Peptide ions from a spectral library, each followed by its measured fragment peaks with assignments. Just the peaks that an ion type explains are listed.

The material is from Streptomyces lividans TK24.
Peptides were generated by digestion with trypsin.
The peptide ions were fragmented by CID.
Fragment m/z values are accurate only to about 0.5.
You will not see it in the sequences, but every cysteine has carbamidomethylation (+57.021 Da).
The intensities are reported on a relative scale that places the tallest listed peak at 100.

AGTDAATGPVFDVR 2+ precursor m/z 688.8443
274.18|28.7 = y2
345.26|8.8 = b4
389.38|9.2 = y3
390.57|2.8 = y3 iso1
469.33|27.9 = b6-H2O
470.31|6.7 = b6-H2O iso1
481.30|4.4 = y9++
487.30|16.4 = b6
488.43|3.2 = b6 iso1
536.28|15.5 = y4
537.25|4.1 = y4 iso1
570.28|47.6 = b7-H2O
571.30|10.6 = b7-H2O iso1
588.28|26.1 = b7
589.41|5.1 = b7 iso1
627.26|22.6 = b8-H2O
628.39|8.5 = b8-H2O iso1
680.04|18.0 = parent-H2O++
732.39|64.7 = y6
733.39|18.0 = y6 iso1
789.44|95.5 = y7
790.38|38.0 = y7 iso1
823.41|6.2 = b10-H2O
841.28|6.1 = b10
890.47|100.0 = y8
891.43|34.2 = y8 iso1
943.46|6.0 = y9-H2O
961.49|47.7 = y9
962.49|23.7 = y9 iso1
988.54|6.6 = b11
1032.48|8.4 = y10
1085.51|10.7 = b12-H2O
1086.51|9.0 = b12-H2O iso1
1103.47|24.2 = b12
1104.59|10.4 = b12 iso1
1202.55|3.6 = b13
Confidence: 0.99